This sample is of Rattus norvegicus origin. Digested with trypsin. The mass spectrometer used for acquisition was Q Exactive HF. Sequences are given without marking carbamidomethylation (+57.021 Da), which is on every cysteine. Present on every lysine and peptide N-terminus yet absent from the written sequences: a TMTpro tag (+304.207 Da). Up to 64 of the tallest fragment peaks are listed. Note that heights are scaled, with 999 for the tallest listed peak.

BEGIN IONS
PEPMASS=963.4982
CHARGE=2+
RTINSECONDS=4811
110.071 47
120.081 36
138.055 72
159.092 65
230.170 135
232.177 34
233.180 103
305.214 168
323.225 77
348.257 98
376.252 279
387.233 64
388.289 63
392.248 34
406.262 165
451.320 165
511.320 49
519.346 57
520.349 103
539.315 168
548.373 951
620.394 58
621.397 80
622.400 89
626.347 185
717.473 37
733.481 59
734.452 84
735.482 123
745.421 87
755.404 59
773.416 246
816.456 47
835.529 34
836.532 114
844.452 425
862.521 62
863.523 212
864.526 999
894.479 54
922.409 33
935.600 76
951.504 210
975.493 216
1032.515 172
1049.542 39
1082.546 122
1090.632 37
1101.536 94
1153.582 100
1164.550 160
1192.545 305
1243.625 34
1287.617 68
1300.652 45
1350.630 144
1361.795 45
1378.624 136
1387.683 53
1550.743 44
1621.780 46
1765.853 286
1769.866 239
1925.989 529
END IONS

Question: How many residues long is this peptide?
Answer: 11 amino acid residues.

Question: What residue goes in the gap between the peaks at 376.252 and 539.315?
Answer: Taking the difference yields 163.063, in agreement with tyrosine (Y), residue mass 163.063.

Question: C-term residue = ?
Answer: Residue: lysine (K).

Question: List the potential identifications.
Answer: AYSFAMGCWPK (prob. 0.99)

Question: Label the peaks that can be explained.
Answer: 120.08 F immonium, 159.09 W immonium, 305.21 whole tag, 348.26 a1, 376.25 b1, 451.32 y1, 511.32 a2, 539.32 b2, 548.37 y2, 626.35 b3, 734.45 y3, 745.42 a4, 755.40 b4-H2O, 773.42 b4, 816.46 a5, 844.45 b5, 894.48 y4, 951.50 y5, 975.49 b6, 1032.52 b7, 1082.55 y6, 1153.58 y7, 1164.55 a8, 1192.55 b8, 1300.65 y8, 1350.63 a9, 1378.62 b9, 1387.68 y9, 1550.74 y10, 1925.99 precursor

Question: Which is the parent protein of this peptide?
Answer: Similar to prion protein interacting protein 1, isoform CRA_b (LOC313535, A6JZE0), residues 101 to 111 (other genes whose proteins hold it: 1).

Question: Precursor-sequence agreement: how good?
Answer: m/z calculated: 963.4985. Resulting error: -0.3 ppm.